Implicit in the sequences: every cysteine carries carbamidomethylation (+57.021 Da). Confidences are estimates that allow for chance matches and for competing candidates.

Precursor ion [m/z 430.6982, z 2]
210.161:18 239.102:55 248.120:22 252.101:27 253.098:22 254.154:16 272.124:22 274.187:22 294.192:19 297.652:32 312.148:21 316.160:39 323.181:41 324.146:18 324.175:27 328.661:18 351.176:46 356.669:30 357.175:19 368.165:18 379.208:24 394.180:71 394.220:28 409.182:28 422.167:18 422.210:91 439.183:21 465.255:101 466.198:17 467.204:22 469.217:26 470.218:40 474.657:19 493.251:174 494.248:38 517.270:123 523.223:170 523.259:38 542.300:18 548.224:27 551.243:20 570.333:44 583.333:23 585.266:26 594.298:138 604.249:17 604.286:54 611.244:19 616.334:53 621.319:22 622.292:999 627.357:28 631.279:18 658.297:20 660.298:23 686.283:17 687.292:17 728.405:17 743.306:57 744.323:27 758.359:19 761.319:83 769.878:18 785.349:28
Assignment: VGGHAAEYG, probability 0.99
Modifications: none; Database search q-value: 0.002; Species: Bos taurus; Measured neutral mass: 859.382 Da
Fragment matches: 239.102 (y2), 272.124 (internal-AAE), 323.181 (a4), 324.146 (y6++), 351.176 (b4), 394.220 (a5), 409.182 (internal-HAAE), 422.210 (b5), 439.183 (y4), 465.255 (a6), 493.251 (b6), 594.298 (a7), 604.286 (b7-H2O), 622.292 (b7), 686.283 (y7-H2O), 743.306 (y8-H2O), 761.319 (y8), 785.349 (b8)

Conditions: Sample: Mycobacterium phage Bxb1. Pelleted phage particles lysed in 5% SDS/TEAB, S-trap trypsin digestion, desalting; nanoElute 2 with Aurora C18 column, 60 min gradient, timsTOF Pro 2 DDA-PASEF. Recorded for this sample: material: purified phage particles; extract: SDS lysate, S-trap tryptic digest. The enzyme used for digestion was trypsin. Spectra from timsTOF Pro 2.